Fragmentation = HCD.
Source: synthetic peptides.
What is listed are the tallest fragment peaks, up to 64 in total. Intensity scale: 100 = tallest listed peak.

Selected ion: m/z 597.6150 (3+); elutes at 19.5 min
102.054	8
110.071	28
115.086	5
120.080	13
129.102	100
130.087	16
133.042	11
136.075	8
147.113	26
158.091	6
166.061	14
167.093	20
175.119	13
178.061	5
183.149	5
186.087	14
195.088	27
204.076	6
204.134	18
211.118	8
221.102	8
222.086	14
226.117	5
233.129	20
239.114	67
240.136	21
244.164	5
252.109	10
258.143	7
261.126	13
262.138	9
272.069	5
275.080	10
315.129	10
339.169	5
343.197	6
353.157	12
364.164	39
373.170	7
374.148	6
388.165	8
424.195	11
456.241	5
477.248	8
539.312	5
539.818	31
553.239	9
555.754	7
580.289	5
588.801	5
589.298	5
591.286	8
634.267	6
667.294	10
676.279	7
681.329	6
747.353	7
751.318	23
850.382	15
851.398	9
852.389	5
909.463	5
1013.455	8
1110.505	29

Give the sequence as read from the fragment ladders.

For the precursor at m/z 597.6150 in charge state 3+, the neutral mass is 1789.823 Da.

y-ion ladder, read starting at the C-terminus, from H2O plus a proton (19.018):
y1 147.113: +128.095 = K
y2 204.134: +57.021 = G
y3 364.164: +160.030 = C(+57.02)
y4 477.248: +113.084 = L/I
y5 591.286: +114.038 = N
y6 751.318: +160.032 = C(+57.02)
y7 850.382: +99.064 = V
y8 1013.455: +163.073 = Y
y9 1110.505: +97.050 = P
Delta mass, final y ion to intact peptide (MH+): 680.33 = a stretch that the mass alone does not identify

Series: b; read from: N-terminus; start: a proton (1.007):
b2 239.114: +238.107 = a gap that could be H + T
b3 353.157: +114.043 = N
b4 424.195: +71.038 = A
b5 553.239: +129.044 = E
b6 681.329: +128.090 = K

These singly charged ions give only part of the sequence: (238.107 Da)NAEKPYVC[+57.0215]NLC[+57.0215]GK. Read L as L or I.

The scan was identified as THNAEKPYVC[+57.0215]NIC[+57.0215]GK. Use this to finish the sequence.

- TH: calculated 238.107, observed 238.107
Whole peptide: calculated 1789.824 Da, measured 1789.823.

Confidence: 99%
Labelled peaks: 102.054 is E immonium | 110.071 is H immonium | 129.102 is y1-H2O | 130.087 is y1-NH3 | 133.042 is C(cam) immonium | 136.075 is Y immonium | 147.113 is y1 | 158.091 is internal NA-CO | 186.087 is internal NA | 204.134 is y2 | 211.118 is a2 | 221.102 is b2-H2O | 239.114 is b2 | 252.109 is internal HN | 258.143 is internal EK | 275.080 is internal C[+57.0215]N | 315.129 is internal NAE | 353.157 is b3 | 364.164 is y3 | 374.148 is internal VC[+57.0215]N | 388.165 is internal C[+57.0215]NI | 424.195 is b4 | 477.248 is y4 | 553.239 is b5 | 555.754 is y9++ | 591.286 is y5 | 634.267 is internal PYVC[+57.0215]N | 681.329 is b6 | 747.353 is internal PYVC[+57.0215]NI | 751.318 is y6 | 850.382 is y7 | 1013.455 is y8 | 1110.505 is y9